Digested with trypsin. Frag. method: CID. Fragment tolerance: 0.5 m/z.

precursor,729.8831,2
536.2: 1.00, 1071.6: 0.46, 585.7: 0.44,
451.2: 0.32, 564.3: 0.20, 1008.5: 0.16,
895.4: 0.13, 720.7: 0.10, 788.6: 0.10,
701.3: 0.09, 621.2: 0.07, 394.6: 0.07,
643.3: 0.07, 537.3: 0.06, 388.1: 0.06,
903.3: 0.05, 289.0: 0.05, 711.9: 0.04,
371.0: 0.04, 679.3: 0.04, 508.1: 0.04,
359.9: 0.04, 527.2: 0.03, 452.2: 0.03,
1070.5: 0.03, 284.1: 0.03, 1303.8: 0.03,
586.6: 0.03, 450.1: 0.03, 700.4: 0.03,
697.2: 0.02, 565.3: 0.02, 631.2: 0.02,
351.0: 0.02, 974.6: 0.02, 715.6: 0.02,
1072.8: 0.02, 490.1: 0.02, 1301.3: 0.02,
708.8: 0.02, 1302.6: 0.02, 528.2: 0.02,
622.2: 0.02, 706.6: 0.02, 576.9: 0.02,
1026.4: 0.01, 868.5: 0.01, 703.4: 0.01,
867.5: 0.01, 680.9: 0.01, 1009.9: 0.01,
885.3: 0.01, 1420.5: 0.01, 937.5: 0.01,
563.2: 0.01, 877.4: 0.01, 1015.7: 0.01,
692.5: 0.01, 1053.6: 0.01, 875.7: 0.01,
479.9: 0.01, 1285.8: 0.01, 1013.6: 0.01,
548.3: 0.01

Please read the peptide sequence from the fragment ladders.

Converting the precursor at m/z 729.8831 (2+) to neutral mass gives 1457.752 Da.

y ions: C-terminus first, starting mass water plus a proton (19.018):
y1 451.2: +432.2 = K(+304.21)
y2 564.3: +113.1 = L/I
y3 701.3: +137.0 = H
y4 788.6: +87.3 = S
y5 903.3: +114.7 = D
y6 974.6: +71.3 = A
y7 1071.6: +97.0 = P
What remains between the final y ion and the whole peptide (MH+)? 387.2 = unidentified residues

b ladder, starting at 1.007 for a proton, read from the N-terminus:
b2 289.0: +288.0 = a gap that could be C(+57.02) + Q
b3 388.1: +99.1 = V
b(n) 895.4: +507.3 = unidentified residues
b(n) 1008.5: +113.1 = L/I
Delta (MH+ - H2O - last b): 432.2 = K(+304.21)

From these steps alone: <288.0>VPADSHLK[iTRAQ8plex]. Leu and Ile weigh the same, so both are written L.

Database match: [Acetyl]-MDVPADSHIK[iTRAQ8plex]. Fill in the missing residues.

[Acetyl]-MD weighs 288.078, for the gap of 288.0.
The peptide's calculated mass is 1457.749 Da.

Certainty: near certain
Annotation: y1+ at 451.2, y2+ at 564.3, y3+ at 701.3, y4+ at 788.6, y5+ at 903.3, y6+ at 974.6, y7+ at 1071.6, y7++ at 536.2, y8++ at 585.7, b2+ at 289.0, b3+ at 388.1, b8+ at 895.4, b9+ at 1008.5, y7-H2O++ at 527.2, parent-H2O++ at 720.7, y2+ isotope at 565.3, y7+ isotope at 1072.8